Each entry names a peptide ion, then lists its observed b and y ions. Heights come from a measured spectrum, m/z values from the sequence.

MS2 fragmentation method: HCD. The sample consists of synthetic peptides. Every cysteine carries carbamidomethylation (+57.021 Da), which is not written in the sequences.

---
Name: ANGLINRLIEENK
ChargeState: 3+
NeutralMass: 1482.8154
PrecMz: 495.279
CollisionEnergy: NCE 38
m_z: [147.113, 186.087, 243.109, 261.156, 390.198, 451.259, 508.280, 519.241, 564.822, 621.364, 632.325, 649.875, 706.896, 745.409, 901.510, 1015.553, 1128.637]
ab: [733, 541, 355, 999, 170, 26, 443, 364, 739, 91, 164, 289, 50, 82, 24, 170, 103]
ion: ["y1", "b2", "b3", "y2", "y3", "y7^2+", "y8^2+", "y4", "y9^2+", "y10^2+", "y5", "y11^2+", "y12^2+", "y6", "y7", "y8", "y9"]

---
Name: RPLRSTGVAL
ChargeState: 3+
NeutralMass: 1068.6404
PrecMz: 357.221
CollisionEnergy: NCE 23
m_z: [132.102, 203.139, 384.727, 434.262, 469.780, 711.426, 867.516]
ab: [277, 95, 121, 549, 999, 10, 10]
ion: ["y1", "y2", "b7^2+", "b8^2+", "b9^2+", "b6", "b8"]

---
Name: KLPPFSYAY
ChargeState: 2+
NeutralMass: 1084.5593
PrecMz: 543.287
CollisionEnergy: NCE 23
m_z: [182.081, 242.186, 253.118, 335.700, 339.239, 416.182, 417.231, 436.292, 452.750, 503.214, 583.360, 650.282, 670.392, 747.335, 833.456, 844.388, 904.493, 957.472]
ab: [855, 372, 362, 12, 83, 41, 58, 12, 299, 32, 87, 16, 190, 224, 577, 933, 999, 7]
ion: ["y1", "b2", "y2", "b6^2+", "b3", "y3", "b7^2+", "b4", "b8^2+", "y4", "b5", "y5", "b6", "y6", "b7", "y7", "b8", "y8"]

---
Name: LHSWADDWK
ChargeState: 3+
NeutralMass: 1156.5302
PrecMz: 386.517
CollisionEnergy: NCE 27
m_z: [147.113, 251.150, 333.192, 338.182, 448.219, 524.262, 563.246, 634.283]
ab: [576, 662, 862, 291, 404, 100, 999, 218]
ion: ["y1", "b2", "y2", "b3", "y3", "b4", "y4", "y5"]

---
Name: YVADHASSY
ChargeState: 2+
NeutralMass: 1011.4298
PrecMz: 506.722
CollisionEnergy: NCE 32
m_z: [182.081, 263.139, 269.113, 334.176, 564.241, 586.262, 657.299, 679.268, 744.331, 750.305, 831.363, 849.374]
ab: [269, 251, 156, 20, 181, 58, 73, 76, 71, 999, 84, 283]
ion: ["y1", "b2", "y2", "b3", "y5", "b5", "b6", "y6", "b7", "y7", "b8", "y8"]

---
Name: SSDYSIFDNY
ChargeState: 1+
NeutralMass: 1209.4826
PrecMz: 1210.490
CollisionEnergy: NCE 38
m_z: [175.071, 182.081, 290.098, 296.124, 453.162, 540.194]
ab: [221, 76, 999, 84, 127, 171]
ion: ["b2", "y1", "b3", "y2", "b4", "b5"]

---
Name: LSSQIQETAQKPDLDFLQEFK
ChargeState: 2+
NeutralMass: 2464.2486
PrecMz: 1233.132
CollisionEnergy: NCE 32
m_z: [147.113, 201.123, 294.181, 416.214, 423.224, 529.298, 551.282, 657.357, 664.366, 786.399, 811.435, 827.918, 887.447, 904.957, 926.462, 958.484, 968.986, 1025.528, 1039.546, 1086.543, 1086.545, 1089.557, 1133.073, 1154.573, 1160.079, 1176.589, 1214.638, 1251.626, 1311.690, 1379.721, 1426.717, 1507.779, 1539.801, 1578.816, 1654.828, 1679.864, 1801.897, 1808.906, 1914.981, 1936.965]
ab: [90, 158, 359, 444, 192, 247, 246, 113, 180, 120, 419, 29, 118, 22, 120, 233, 101, 55, 215, 190, 190, 38, 70, 56, 18, 24, 71, 999, 22, 287, 61, 92, 22, 175, 61, 169, 23, 99, 31, 43]
ion: ["y1", "b2", "y2", "b4", "y3", "b5", "y4", "b6", "y5", "b7", "y6", "b15^2+", "b8", "y15^2+", "y7", "b9", "y16^2+", "y17^2+", "y8", "b10", "b19^2+", "y18^2+", "y19^2+", "y9", "b20^2+", "y20^2+", "b11", "y10", "b12", "y11", "b13", "y12", "b14", "y13", "b15", "y14", "b16", "y15", "b17", "y16"]

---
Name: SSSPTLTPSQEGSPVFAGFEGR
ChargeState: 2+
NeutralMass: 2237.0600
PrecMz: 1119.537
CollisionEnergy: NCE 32
m_z: [175.071, 175.119, 232.140, 262.103, 359.156, 361.183, 460.204, 565.273, 573.288, 636.310, 674.336, 690.831, 771.388, 782.873, 783.378, 833.397, 882.447, 979.500, 988.989, 1032.505, 1066.532, 1115.521, 1123.553, 1252.596, 1259.575, 1380.654, 1467.686, 1564.739, 1665.787, 1778.871, 1879.918]
ab: [7, 19, 91, 8, 9, 40, 35, 144, 35, 125, 51, 5, 7, 91, 230, 39, 12, 257, 28, 5, 54, 6, 206, 120, 6, 40, 60, 999, 171, 23, 13]
ion: ["b2", "y1", "y2", "b3", "b4", "y3", "b5", "y5", "b6", "y6", "b7", "y13^2+", "b8", "y15^2+", "y7", "y16^2+", "y8", "y9", "y19^2+", "y20^2+", "y10", "b11", "y11", "y12", "b13", "y13", "y14", "y15", "y16", "y17", "y18"]